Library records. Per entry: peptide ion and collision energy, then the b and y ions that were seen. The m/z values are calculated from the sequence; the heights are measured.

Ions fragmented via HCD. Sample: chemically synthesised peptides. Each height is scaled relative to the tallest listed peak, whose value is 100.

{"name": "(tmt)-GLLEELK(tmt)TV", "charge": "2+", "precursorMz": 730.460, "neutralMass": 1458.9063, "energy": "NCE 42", "mz_values": [1173.729, 1060.645, 947.561, 884.529, 818.518, 771.445, 689.476, 671.921, 642.402, 621.397, 576.392, 513.360, 400.276, 287.192, 219.134], "intensity_values": [5, 16, 20, 41, 22, 100, 32, 12, 74, 38, 40, 54, 91, 64, 2], "ion": ["y8", "y7", "y6", "b6", "y5", "b5", "y4", "b8(2+)", "b4", "b7(2+)", "y3", "b3", "b2", "b1", "y2"]}

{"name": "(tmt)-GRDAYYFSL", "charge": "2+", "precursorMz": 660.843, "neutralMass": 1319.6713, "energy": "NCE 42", "mz_values": [955.484, 792.420, 595.296, 558.320, 551.780, 478.245, 443.293, 396.714, 315.182, 287.192, 219.134, 132.102], "intensity_values": [33, 64, 10, 26, 26, 97, 16, 100, 47, 17, 93, 60], "ion": ["b6", "b5", "b8(2+)", "b3", "b7(2+)", "b6(2+)", "b2", "b5(2+)", "b4(2+)", "b1", "y2", "y1"]}

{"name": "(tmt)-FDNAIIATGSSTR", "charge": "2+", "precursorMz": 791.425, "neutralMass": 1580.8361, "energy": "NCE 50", "mz_values": [1090.585, 976.542, 905.505, 903.514, 792.421, 790.430, 679.337, 677.346, 608.300, 606.308, 507.252, 492.266, 450.231, 377.239, 363.199, 276.167, 175.119], "intensity_values": [4, 2, 1, 3, 3, 28, 7, 96, 6, 98, 10, 100, 4, 34, 10, 18, 79], "ion": ["y11", "y10", "y9", "b6", "y8", "b5", "y7", "b4", "y6", "b3", "y5", "b2", "y4", "b1", "y3", "y2", "y1"]}

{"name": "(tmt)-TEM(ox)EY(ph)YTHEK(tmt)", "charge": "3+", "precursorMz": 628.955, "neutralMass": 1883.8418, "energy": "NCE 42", "mz_values": [1149.518, 979.368, 906.488, 743.425, 736.339, 642.377, 639.784, 607.296, 505.318, 460.260, 453.748, 376.276, 372.216, 331.218, 321.692], "intensity_values": [2, 7, 7, 22, 25, 43, 3, 9, 100, 27, 3, 69, 12, 10, 52], "ion": ["y6", "b5", "y5", "y4", "b4", "y3", "y7(2+)", "b3", "y2", "b2", "y5(2+)", "y1", "y4(2+)", "b1", "y3(2+)"]}

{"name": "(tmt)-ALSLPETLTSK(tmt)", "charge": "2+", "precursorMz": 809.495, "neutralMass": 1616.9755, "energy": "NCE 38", "mz_values": [1317.783, 1204.699, 1155.682, 1117.667, 1054.635, 1004.583, 941.551, 907.530, 840.503, 778.487, 677.440, 614.407, 564.355, 502.795, 501.323, 463.308, 414.291, 376.276, 301.207], "intensity_values": [3, 6, 1, 5, 3, 47, 5, 4, 7, 14, 11, 46, 25, 2, 100, 26, 42, 22, 57], "ion": ["y10", "y9", "b9", "y8", "b8", "y7", "b7", "y6", "b6", "y5", "y4", "b4", "y3", "y7(2+)", "b3", "y2", "b2", "y1", "b1"]}

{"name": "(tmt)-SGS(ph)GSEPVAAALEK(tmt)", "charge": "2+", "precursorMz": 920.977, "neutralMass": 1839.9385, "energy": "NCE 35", "mz_values": [1300.731, 1243.710, 1223.551, 1156.677, 1152.514, 1081.476, 1027.635, 1010.439, 831.514, 814.318, 760.477, 734.368, 689.440, 685.276, 618.402, 514.321, 505.318, 376.276, 374.224, 317.202], "intensity_values": [14, 3, 2, 6, 2, 4, 75, 4, 38, 19, 34, 20, 42, 3, 41, 2, 51, 100, 23, 30], "ion": ["y11", "y10", "b11", "y9", "b10", "b9", "y8", "b8", "y6", "b6", "y5", "y12(2+)", "y4", "b5", "y3", "y8(2+)", "y2", "y1", "b2", "b1"]}

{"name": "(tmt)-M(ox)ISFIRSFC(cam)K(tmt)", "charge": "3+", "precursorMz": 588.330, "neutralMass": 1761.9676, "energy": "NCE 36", "mz_values": [1273.693, 837.474, 770.407, 724.390, 693.892, 683.375, 637.350, 593.834, 577.322, 536.306, 520.300, 497.291, 490.290, 463.758, 385.707, 377.206, 376.276, 342.191, 268.657], "intensity_values": [2, 9, 100, 33, 63, 53, 44, 32, 18, 98, 9, 9, 9, 7, 4, 16, 58, 9, 14], "ion": ["y8", "b5", "y4", "b4", "y9(2+)", "y3", "y8(2+)", "y7(2+)", "b3", "y2", "y6(2+)", "b6(2+)", "b2", "y5(2+)", "y4(2+)", "b1", "y1", "y3(2+)", "y2(2+)"]}

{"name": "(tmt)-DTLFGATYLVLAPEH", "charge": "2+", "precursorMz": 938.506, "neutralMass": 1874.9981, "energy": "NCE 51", "mz_values": [1098.567, 935.504, 834.456, 763.419, 706.397, 559.329, 446.245, 382.172, 345.197, 285.119, 156.077], "intensity_values": [2, 9, 21, 34, 24, 44, 45, 7, 34, 8, 100], "ion": ["b8", "b7", "b6", "b5", "b4", "b3", "b2", "y3", "b1", "y2", "y1"]}

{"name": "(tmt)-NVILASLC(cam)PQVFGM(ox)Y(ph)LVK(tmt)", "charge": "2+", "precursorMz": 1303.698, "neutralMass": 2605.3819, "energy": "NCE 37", "mz_values": [1100.634, 1035.515, 940.603, 831.458, 827.519, 740.487, 669.450, 588.428, 556.366, 475.344, 443.282, 376.276, 344.213], "intensity_values": [27, 8, 12, 10, 35, 60, 76, 16, 100, 19, 100, 98, 62], "ion": ["b8", "y6", "b7", "y4", "b6", "b5", "b4", "y3", "b3", "y2", "b2", "y1", "b1"]}